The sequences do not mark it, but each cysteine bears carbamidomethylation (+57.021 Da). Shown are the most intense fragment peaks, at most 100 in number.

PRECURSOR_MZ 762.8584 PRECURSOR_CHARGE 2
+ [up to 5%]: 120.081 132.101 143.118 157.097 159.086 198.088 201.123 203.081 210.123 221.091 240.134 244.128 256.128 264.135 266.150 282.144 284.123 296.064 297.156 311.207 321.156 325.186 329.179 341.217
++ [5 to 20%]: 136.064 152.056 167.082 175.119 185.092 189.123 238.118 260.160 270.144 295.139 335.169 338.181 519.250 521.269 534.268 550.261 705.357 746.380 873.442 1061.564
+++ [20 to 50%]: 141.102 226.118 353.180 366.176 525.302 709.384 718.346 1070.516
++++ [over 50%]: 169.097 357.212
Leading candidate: AGS[+79.9663]PAPSPAPSPAPAGL - 0.98
Modified residues: phosphorylation on S3; Molecular formula: C64H102N17O24P; Calculated mass: 1523.7021 Da; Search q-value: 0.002; Protein: Krueppel-like factor 16 (KLF16, Q9BXK1); Organism: Homo sapiens; Neutral mass: 1523.702 Da; Order not shown by the fragments: A1-S3, P4-A5, P6-A9, P10-S11, P12-A13
Fragment ions: y4 357.212, int. PA 169.097, b13-H3PO4 1070.516, b9-H3PO4 718.346, b5-H3PO4 366.176, int. PAPS 353.180, int. PA-CO 141.102, int. PAG 226.118, y6 525.302, y8 709.384, int. PAPSPA 521.269, y12 1061.564, b4-H3PO4 295.139, y3 260.160, b7-H3PO4 550.261, int. APS-H2O 238.118, y2 189.123, int. PS-H2O 167.082, int. PS 185.092, int. PSP-H2O 264.135, y1 132.101, int. PAP 266.150, int. APA 240.134, int. APAG 297.156, b3 296.064, int. APS 256.128, b3-H3PO4 198.088, int. PS-CO 157.097, int. PSP 282.144

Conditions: Species: Homo sapiens. Urea lysis, trypsin digestion, Oasis HLB desalting, TiO2 phosphopeptide enrichment; LC-MS/MS on Dionex UltiMate 3000 with Q Exactive Plus, 60 min gradient, data-dependent HCD acquisition. The sample: material: cancer cell line. Proteolysis: trypsin. These spectra were measured on Q Exactive Plus.